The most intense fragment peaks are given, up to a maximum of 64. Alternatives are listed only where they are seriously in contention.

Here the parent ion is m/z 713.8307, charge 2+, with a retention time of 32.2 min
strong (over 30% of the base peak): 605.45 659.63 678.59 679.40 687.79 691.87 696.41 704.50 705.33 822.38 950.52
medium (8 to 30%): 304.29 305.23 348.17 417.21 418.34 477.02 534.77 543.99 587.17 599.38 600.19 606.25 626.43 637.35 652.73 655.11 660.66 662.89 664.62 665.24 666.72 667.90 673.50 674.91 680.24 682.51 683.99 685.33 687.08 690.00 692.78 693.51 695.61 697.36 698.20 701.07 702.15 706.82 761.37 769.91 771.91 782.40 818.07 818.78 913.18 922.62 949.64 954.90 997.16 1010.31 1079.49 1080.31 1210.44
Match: TDMEGAYELLER
Assignment confidence: secure
Mods: none; Chemical formula: C60H95N15O23S; Calculated mass: 1425.6446 Da; Share of listed intensity explained: 23%; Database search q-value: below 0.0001; Source protein: ATP-dependent helicase/nuclease subunit A (addA, A0ABT5UPG0); Residues: 222-233; Taxon: Eubacterium limosum; Residues the ladder does not order: T1-D2, G5-A6, Y7-L9, E11-R12
Assigned peaks: y2 (304.29), b3 (348.17), y3 (417.21), b4 (477.02), b6-H2O (587.17), p-H2O++ (704.50), y6 (822.38), y8 (950.52), b9 (1010.31), y9 (1079.49), y9 isotope (1080.31), y10 (1210.44)

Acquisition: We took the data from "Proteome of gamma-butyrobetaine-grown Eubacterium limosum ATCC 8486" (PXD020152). Sample organism: Eubacterium limosum. Conditions of this sample: strain: ATCC 8486; genome: CP019962.1; material: cells; treatment: gamma-butyrobetaine as growth substrate; dose: 50 mM; medium: defined anaerobic low salt medium. The digest was prepared with trypsin. The instrument was Orbitrap Fusion. Fragment m/z values are accurate only to about 0.5.